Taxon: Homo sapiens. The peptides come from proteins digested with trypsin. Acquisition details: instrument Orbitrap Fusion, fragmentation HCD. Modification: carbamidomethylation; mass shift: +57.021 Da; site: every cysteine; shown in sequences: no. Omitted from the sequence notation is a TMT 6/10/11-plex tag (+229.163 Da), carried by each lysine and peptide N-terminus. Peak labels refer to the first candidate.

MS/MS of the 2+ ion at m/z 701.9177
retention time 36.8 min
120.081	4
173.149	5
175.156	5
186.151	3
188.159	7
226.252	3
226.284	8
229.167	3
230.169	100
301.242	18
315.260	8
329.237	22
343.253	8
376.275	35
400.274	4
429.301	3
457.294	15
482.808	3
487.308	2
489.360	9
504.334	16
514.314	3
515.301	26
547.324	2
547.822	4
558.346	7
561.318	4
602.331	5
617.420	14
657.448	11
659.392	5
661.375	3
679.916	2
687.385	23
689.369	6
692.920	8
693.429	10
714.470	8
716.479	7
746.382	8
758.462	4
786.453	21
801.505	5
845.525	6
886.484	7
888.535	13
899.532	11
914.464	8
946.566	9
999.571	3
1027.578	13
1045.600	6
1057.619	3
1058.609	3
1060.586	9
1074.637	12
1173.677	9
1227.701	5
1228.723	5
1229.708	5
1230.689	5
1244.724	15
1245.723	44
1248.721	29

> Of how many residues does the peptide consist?
The peptide is 10 residues long.

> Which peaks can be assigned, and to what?
230.169 → tag ion
315.260 → a1
343.253 → b1
376.275 → y1
400.274 → b2
487.308 → a3
489.360 → y2
515.301 → b3
602.331 → b4
657.448 → y4
689.369 → b5
692.920 → precursor-H2O^2
714.470 → y5
746.382 → b6
801.505 → y6
886.484 → a8
888.535 → y7
914.464 → b8
999.571 → a9
1027.578 → b9
1060.586 → y9

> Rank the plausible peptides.
LGDSSGPALK (confidence 99%)

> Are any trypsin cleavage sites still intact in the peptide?
No.

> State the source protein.
Septin-9 (SEPTIN9, Q9UHD8), residues 19 to 28.